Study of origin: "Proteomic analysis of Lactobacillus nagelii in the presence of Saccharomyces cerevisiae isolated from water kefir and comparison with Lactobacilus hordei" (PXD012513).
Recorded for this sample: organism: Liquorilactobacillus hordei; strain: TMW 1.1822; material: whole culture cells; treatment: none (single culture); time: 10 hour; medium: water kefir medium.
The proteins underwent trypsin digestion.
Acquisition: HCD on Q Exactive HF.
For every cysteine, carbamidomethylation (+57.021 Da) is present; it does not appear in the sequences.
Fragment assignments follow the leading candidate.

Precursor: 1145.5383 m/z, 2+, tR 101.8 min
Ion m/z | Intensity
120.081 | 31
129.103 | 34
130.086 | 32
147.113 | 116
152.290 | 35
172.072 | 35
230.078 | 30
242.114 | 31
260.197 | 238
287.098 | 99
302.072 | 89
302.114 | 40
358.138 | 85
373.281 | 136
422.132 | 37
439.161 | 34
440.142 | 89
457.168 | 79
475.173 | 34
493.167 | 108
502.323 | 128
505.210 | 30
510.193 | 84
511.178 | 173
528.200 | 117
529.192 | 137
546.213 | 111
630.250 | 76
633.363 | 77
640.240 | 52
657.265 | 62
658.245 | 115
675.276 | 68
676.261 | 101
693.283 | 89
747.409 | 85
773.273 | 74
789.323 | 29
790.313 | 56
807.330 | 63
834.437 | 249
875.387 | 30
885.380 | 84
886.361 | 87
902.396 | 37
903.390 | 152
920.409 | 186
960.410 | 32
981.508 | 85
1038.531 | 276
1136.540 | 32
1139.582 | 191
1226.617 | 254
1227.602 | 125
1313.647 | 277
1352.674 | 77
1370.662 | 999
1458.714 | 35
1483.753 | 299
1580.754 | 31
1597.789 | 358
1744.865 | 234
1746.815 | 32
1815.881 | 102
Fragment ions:
147.113 y1 +K
260.197 y2 +L
373.281 y3 +I
502.323 y4 +E
633.363 y5 +M
747.409 y6 +N
834.437 y7 +S
981.508 y8 +F
1038.531 y9 +G
1139.582 y10 +T
1226.617 y11 +S
1313.647 y12 +S
1370.662 y13 +G
1483.753 y14 +L
1597.789 y15 +N
1744.865 y16 +F
1815.881 y17 +A
172.072 b2 +GN
287.098 b3 +D
475.173 b5 +ST
546.213 b6 +A
693.283 b7 +F
807.330 b8 +N
920.409 b9 +L
129.103 y1-18
130.086 y1-17
1580.754 y15-17
457.168 b5-18
528.200 b6-18
529.192 b6-17
675.276 b7-18
676.261 b7-17
789.323 b8-18
902.396 b9-18
903.390 b9-17
960.410 b10-17
1136.540 precursor-18(2+)
230.078 ND internal
120.081 F immonium
Likeliest peptide: GNDSTAFNLGSSTGFSNMEILK, probability 99%
Modified residues: none
Molecular formula: C97H152N26O36S
Explained intensity: 76%
Bonds covered: 19 of 21
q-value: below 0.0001
From protein: UDP-glucose 4-epimerase (BSQ49_09970, A0A3Q8CA45)
Protein's organism: Liquorilactobacillus hordei
Observed mass: 2289.062 Da
Order not shown by the fragments: G1-N2, S4-T5